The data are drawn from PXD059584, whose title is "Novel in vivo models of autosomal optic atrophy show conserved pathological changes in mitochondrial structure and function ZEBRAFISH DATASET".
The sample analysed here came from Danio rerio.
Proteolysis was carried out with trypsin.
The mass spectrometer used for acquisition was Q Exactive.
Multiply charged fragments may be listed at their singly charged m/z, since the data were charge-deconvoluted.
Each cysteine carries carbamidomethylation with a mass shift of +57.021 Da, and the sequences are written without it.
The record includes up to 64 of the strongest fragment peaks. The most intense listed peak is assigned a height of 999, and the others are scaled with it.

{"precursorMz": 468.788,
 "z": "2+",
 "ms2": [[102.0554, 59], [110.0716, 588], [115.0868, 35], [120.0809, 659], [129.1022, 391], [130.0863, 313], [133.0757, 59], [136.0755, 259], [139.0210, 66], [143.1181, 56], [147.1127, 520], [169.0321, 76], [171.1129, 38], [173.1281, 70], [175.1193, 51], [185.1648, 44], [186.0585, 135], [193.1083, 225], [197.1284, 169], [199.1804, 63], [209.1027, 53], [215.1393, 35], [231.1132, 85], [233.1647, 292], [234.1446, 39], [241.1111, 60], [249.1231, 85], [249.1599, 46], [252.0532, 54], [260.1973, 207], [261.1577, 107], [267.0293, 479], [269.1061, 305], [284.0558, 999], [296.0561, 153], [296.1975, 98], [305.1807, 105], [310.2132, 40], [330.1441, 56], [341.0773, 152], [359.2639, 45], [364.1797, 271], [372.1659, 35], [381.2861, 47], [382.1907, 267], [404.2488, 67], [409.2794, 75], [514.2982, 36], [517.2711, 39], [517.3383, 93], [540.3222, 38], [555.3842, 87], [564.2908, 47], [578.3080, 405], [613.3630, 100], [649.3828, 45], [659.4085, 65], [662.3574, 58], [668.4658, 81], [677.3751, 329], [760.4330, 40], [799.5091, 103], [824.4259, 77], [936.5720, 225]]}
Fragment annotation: 147.11 [y1 +K], 260.20 [y2 +L], 359.26 [y3 +V], 555.38 [y5 +PV], 668.47 [y6 +L], 799.51 [y7 +M], 269.11 [b2 +HM], 382.19 [b3 +L], 578.31 [b5 +PV], 677.38 [b6 +V], 129.10 [y1-H2O], 130.09 [y1-NH3], 364.18 [b3-H2O], 241.11 [a2], 649.38 [a6], 936.57 [precursor], 296.20 [PVV internal], 310.21 [LPV internal], 409.28 [LPVV internal], 110.07 [imm. H]
Proposed peptide: HMLPVVLK
Confidence in the match: 99%
Competing matches: n/a
Modified residues: none | Share of listed intensity explained: 45%